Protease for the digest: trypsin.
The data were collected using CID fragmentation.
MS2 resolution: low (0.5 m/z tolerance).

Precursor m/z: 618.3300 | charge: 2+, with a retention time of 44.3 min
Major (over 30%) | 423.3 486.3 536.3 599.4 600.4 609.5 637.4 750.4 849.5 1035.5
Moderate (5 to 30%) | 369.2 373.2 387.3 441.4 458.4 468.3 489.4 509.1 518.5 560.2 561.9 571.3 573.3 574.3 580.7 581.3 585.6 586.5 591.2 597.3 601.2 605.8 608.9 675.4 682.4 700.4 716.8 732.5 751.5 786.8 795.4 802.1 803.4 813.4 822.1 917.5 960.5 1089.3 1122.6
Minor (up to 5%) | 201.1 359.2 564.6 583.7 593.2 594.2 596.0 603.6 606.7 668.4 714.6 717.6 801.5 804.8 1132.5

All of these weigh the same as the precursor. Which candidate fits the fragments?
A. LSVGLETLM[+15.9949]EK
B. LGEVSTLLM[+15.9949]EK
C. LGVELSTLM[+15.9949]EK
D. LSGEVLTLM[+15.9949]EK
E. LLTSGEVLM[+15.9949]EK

LSGEVLTLM[+15.9949]EK (D).

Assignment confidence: 99%
Fragment assignments: 201.1 b2, 359.2 a4, 369.2 b4-H2O, 387.3 b4, 423.3 y3, 468.3 b5-H2O, 486.3 b5, 536.3 y4, 561.9 y10^2, 581.3 b6-H2O, 599.4 b6, 609.5 precursor-H2O^2, 637.4 y5, 682.4 b7-H2O, 700.4 b7, 732.5 y6-H2O, 750.4 y6, 751.5 y6 M+1, 795.4 b8-H2O, 813.4 b8, 849.5 y7, 1035.5 y9, 1122.6 y10